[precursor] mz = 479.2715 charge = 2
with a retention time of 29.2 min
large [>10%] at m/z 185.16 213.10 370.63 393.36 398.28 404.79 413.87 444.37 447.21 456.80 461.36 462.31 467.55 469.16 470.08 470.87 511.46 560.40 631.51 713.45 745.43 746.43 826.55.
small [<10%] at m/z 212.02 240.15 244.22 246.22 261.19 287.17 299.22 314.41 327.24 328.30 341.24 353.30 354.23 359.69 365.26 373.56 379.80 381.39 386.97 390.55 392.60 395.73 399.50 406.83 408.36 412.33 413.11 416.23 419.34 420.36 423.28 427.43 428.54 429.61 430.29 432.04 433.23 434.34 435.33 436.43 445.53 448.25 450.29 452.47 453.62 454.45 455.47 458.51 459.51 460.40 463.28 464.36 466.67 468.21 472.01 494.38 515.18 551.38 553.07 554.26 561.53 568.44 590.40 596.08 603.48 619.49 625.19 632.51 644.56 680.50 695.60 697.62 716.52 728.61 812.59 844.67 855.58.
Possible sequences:
- LVNALGENK - very strong, 99%
Monoisotopic mass: 956.5291 Da
Mass error: -0.7 ppm
Share of listed intensity explained: 44%
Bonds covered: 6 of 8
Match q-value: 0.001
Residues the ladder does not order: L1-V2, N8-K9
What each peak is:
261.19  y2
447.21  y4
560.40  y5
631.51  y6
745.43  y7
213.10  b2
327.24  b3
398.28  b4
511.46  b5
568.44  b6
826.55  y8-H2O
413.87  y8-H2O^2
494.38  b5-NH3
551.38  b6-NH3
185.16  a2
299.22  a3
470.08  precursor-H2O^2
448.25  y4 M+1
561.53  y5 M+1
632.51  y6 M+1
746.43  y7 M+1

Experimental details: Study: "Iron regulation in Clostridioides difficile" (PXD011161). The sample is from Clostridioides difficile 050-P50-2011. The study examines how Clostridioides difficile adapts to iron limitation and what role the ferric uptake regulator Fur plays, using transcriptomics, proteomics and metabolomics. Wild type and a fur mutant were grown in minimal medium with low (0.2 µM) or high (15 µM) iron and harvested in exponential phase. Conditions of this sample: material: cells (cytoplasmic proteome); genotype: wild type; treatment: low iron; dose: 0.2 µM iron; time: exponential growth phase; medium: Clostridium difficile minimal medium (CDMM). Proteins were cut into peptides with trypsin. Spectra were acquired by CID fragmentation; the instrument was LTQ Orbitrap Elite. Fragment tolerance: 0.5 m/z.